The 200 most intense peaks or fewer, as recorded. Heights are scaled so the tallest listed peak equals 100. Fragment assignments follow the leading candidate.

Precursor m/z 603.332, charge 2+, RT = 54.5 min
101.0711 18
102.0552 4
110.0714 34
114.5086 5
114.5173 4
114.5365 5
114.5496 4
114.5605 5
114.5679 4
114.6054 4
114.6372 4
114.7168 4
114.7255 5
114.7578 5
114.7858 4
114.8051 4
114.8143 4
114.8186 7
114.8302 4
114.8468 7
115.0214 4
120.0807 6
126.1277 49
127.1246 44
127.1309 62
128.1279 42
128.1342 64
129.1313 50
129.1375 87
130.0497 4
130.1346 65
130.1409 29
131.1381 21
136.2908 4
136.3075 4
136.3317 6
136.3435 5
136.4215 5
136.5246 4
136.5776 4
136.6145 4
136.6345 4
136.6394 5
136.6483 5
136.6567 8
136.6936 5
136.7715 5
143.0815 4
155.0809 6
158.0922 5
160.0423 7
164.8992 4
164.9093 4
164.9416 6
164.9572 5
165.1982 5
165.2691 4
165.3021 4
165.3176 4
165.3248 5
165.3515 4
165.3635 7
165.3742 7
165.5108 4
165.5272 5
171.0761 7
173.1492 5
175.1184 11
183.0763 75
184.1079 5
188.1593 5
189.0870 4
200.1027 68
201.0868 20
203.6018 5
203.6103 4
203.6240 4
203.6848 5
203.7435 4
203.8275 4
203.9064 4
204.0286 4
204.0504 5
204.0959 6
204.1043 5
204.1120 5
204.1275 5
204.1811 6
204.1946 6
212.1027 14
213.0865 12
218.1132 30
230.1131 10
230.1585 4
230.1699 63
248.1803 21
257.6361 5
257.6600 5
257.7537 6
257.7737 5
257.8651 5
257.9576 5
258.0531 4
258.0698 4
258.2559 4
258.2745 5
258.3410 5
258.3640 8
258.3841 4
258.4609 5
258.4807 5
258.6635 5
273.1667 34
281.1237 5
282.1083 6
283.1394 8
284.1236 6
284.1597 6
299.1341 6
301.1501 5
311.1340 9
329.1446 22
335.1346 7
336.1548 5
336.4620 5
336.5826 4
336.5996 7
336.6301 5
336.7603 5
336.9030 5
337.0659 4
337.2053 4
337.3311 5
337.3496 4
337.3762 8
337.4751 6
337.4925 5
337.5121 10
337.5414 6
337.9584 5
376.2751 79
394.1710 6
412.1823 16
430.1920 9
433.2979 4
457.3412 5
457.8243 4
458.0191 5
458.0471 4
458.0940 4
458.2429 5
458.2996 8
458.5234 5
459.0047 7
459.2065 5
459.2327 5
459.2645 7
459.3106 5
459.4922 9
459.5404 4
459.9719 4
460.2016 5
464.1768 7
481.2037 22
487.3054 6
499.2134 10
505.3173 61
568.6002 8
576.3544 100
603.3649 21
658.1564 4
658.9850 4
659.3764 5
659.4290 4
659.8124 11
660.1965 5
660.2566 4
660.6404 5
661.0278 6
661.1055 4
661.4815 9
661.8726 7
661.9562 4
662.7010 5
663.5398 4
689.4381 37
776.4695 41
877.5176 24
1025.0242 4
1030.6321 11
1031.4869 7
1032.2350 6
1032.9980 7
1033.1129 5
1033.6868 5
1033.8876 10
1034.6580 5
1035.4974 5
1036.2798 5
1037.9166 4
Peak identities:
y1 376.2751
y2 505.3173
y3 576.3544
y4 689.4381
y5 776.4695
y6 877.5176
b2 201.0868
b3 329.1446
b4 430.1920
y2-18 487.3054
b2-18 183.0763
b3-18 311.1340
b4-18 412.1823
b5-18 499.2134
a1 102.0552
a3 301.1501
immonium Q 101.0711
intact tag 230.1699
tag reporter 126.1277
tag reporter 127.1246
tag reporter 127.1309
tag reporter 128.1279
tag reporter 128.1342
tag reporter 129.1313
tag reporter 129.1375
tag reporter 130.1346
tag reporter 130.1409
tag reporter 131.1381
Candidate peptides:
1. [Acetyl]-SAQTSLAEK[TMT6plex]: 0.99
Molecular formula: C48[13C]4H89N12[15N]O19
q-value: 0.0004

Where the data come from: Sample: Mus musculus. Sample details: material: primary lung fibroblasts; tmt channels: control, hypoosmotic, hyperosmotic, low temperature, high temperature (duplicates) mixed in one run. For digestion, trypsin was used. Spectra were acquired by HCD fragmentation; the instrument was Q Exactive.